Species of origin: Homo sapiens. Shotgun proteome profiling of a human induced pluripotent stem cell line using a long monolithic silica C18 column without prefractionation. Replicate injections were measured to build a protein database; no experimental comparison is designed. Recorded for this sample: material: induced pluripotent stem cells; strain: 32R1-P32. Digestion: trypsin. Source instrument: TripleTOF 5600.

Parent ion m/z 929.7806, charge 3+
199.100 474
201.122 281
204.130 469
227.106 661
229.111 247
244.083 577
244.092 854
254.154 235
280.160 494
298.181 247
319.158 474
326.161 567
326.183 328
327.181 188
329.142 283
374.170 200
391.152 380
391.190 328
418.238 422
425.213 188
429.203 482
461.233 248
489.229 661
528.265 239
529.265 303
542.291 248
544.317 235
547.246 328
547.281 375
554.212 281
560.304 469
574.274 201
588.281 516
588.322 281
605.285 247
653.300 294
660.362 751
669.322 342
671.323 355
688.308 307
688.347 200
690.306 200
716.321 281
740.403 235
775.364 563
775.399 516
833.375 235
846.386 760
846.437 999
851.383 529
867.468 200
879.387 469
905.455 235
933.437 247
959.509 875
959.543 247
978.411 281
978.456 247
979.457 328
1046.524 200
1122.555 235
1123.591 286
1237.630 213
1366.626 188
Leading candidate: DQFPEVYVPTVFENYIADIEVDGK
Estimated probability: 0.90
Other possibilities: -
Modified residues: none
Precursor error: -4.6 ppm
Matched intensity: 22%
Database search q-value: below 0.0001
Protein match: Rho-related GTP-binding protein RhoC (RHOC, P08134)
Position in protein: 28-51
Protein's organism: Homo sapiens
Precursor neutral mass: 2786.320 Da
Stretches of unproven order: D1-Q2, F3-V6, P9-N14, I16-D18, E20-V21, D22-K24
Marked peaks: [(319.158, "y3"), (547.281, "y5"), (660.362, "y6"), (959.509, "y9"), (1122.555, "y10"), (905.455, "y16++"), (244.092, "b2"), (716.321, "b6"), (879.387, "b7"), (978.456, "b8"), (529.265, "y5-H2O"), (374.170, "int FPE")]